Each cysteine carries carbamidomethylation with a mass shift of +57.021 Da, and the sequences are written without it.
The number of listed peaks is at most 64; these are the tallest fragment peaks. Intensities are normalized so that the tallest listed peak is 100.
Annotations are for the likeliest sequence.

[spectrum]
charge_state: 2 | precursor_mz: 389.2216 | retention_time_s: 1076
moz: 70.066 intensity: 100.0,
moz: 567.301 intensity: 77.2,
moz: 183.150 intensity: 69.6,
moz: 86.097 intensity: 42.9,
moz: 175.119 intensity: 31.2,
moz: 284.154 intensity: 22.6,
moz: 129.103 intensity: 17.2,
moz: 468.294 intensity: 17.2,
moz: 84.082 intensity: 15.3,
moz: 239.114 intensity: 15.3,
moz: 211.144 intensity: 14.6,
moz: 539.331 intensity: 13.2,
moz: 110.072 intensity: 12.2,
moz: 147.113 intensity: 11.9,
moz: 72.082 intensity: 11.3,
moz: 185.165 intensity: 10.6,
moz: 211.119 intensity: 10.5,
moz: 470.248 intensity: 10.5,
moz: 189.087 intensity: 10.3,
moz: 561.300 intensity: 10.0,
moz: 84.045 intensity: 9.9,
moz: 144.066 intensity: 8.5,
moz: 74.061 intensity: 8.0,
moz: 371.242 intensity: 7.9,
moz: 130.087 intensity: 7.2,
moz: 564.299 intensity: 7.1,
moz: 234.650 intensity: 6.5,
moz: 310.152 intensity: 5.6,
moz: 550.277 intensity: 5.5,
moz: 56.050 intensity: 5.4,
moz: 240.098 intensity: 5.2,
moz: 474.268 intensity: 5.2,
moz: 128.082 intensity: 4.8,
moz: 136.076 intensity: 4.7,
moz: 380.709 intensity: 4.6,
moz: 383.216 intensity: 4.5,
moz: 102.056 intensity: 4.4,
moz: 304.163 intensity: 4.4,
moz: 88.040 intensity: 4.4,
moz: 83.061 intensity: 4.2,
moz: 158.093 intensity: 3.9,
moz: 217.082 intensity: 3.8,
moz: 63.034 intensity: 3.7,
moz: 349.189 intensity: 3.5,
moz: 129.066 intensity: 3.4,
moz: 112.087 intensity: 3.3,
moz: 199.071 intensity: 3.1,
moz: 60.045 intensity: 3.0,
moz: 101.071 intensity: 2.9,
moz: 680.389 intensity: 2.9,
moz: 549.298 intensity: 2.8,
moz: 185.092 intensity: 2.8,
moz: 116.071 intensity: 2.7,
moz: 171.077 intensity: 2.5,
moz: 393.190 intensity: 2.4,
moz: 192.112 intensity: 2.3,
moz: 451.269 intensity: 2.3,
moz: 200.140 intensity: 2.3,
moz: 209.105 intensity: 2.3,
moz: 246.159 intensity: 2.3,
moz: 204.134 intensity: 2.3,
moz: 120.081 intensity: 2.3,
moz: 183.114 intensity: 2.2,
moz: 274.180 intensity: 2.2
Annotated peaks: [(60.045, "imm S"), (70.066, "imm P"), (86.097, "imm L/I"), (110.072, "imm H"), (112.087, "imm R-NH3"), (158.093, "y1-NH3"), (175.119, "y1"), (183.150, "a2"), (185.092, "int. PS"), (209.105, "int. HA"), (211.144, "b2"), (246.159, "y2"), (284.154, "y5(2+)"), (380.709, "parent-NH3(2+)"), (383.216, "y3"), (393.190, "int. PSHA"), (470.248, "y4"), (550.277, "y5-NH3"), (567.301, "y5"), (680.389, "y6")]
Sequence: PLPSHAR, probability 0.99
Mods: none
Chemical formula: C34H56N12O9
Calculated monoisotopic mass: 776.4293 Da
Explained intensity: 59%
Bond coverage: 6 of 6
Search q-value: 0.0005
Protein: Isoform 4 of Myelin basic protein (Mbp, P04370-4)
Residues: 67-73
Precursor neutral mass: 776.429 Da
Order not fixed by the main ion series: none

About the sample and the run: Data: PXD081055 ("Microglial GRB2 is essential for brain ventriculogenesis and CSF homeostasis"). The sample was sourced from Mus musculus. The study asks how loss of the adaptor protein GRB2 in microglia affects brain development and cerebrospinal fluid homeostasis. Whole brains from control (Grb2 fl/fl) mice and hydrocephalic mice with microglia-specific Grb2 deletion (Cx3cr1-Cre Grb2 fl/fl) were compared by label-free proteomics. Experimental condition: material: whole brain; genotype: wild type (Grb2 fl/fl control). Digestion of the proteins employed trypsin. These are HCD spectra acquired on Q Exactive Plus.